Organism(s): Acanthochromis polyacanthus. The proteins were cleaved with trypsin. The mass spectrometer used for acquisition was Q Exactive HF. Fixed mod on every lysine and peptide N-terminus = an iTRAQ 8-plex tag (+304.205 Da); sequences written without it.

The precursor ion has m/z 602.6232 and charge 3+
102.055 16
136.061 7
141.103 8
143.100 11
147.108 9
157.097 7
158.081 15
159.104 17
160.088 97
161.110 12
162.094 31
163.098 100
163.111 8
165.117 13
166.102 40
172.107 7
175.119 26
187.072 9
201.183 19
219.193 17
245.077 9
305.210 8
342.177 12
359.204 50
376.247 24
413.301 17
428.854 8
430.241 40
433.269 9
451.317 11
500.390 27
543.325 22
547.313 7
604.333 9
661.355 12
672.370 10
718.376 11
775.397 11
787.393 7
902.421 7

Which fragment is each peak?
* 175.119 = y1 +R
* 359.204 = y3 +PS
* 430.241 = y4 +A
* 543.325 = y5 +L
* 672.370 = y6 +E
* 787.393 = y7 +D
* 902.421 = y8 +D
* 376.247 = b1 +A
* 433.269 = b2 +G
* 547.313 = b4 +GG
* 604.333 = b5 +G
* 661.355 = b6 +G
* 718.376 = b7 +G
* 775.397 = b8 +G
* 342.177 = y3-NH3
* 102.055 = immonium E
* 305.210 = cleaved tag

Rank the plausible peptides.
AGGGGGGGEDDELAPSR - 99%